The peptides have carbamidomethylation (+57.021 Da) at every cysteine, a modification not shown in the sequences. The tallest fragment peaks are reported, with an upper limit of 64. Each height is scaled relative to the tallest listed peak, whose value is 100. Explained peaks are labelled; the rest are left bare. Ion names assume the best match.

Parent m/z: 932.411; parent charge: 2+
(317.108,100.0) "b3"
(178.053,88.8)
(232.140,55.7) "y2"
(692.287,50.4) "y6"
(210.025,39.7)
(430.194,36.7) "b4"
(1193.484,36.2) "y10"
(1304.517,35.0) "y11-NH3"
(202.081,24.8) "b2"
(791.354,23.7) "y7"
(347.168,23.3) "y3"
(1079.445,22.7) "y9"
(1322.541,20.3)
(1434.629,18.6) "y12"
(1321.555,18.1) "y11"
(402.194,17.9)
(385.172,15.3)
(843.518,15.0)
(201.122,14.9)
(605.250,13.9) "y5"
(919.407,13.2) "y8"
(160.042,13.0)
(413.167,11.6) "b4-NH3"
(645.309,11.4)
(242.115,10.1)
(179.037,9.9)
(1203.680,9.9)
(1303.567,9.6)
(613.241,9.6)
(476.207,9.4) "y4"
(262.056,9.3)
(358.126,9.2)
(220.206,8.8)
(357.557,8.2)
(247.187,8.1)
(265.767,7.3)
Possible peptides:
- SNDLLQNCQVSEEDGR	confident, 99%
Mods: only the fixed ones
Elemental formula: C72H118N24O32S
Share of listed intensity explained: 59%
Bonds covered: 13 of 15
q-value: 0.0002
Protein match: Pericentriolar material 1 protein (Pcm1, Q9R0L6)
Residues: 180-195
Species: Mus musculus
Precursor neutral mass: 1862.807 Da
Peptide ends: one end was not made by the enzyme
Order not shown by the fragments: S1-N2, G15-R16

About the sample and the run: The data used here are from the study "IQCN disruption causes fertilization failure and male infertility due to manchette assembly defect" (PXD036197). The sample analysed here came from Mus musculus. The study examines how loss of the IQ-motif protein IQCN causes sperm head defects and fertilization failure. Calmodulin was immunoprecipitated from testes of wild-type and Iqcn knockout mice (two per group) and co-precipitated proteins were quantified label-free by LC-MS to find calmodulin-binding proteins altered by IQCN loss. Conditions of this sample: strain: C57BL/6J; material: testis; time: 8 weeks of age; extract: calmodulin immunoprecipitation eluate. The protease used was trypsin. MS used: Q Exactive HF. Fragment peaks have been charge-reduced to 1+ wherever their charge could be determined.